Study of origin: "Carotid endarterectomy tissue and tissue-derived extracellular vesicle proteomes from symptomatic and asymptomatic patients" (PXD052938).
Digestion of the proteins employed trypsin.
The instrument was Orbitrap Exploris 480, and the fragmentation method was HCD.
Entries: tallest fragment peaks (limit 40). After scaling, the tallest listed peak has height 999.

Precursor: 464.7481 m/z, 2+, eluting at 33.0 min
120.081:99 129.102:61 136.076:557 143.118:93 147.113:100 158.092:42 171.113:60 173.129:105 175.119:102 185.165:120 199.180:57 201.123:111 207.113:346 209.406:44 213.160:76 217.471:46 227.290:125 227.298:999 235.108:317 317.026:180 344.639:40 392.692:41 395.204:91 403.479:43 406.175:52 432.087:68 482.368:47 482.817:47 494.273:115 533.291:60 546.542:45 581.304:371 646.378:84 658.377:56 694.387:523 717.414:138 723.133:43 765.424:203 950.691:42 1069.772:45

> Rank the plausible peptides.
1. YALSVGYR, confident, 99%

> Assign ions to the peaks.
Imm-Y: 136.08
y1-NH3: 158.09
internal LS-CO: 173.13
y1: 175.12
internal LS: 201.12
a2: 207.11
b2: 235.11
y3: 395.20
y4: 494.27
y5: 581.30
y6: 694.39
y7: 765.42

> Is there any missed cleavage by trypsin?
Zero.

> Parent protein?
Aldo-keto reductase family 1 member A1 (AKR1A1, P14550), residues 35 to 42.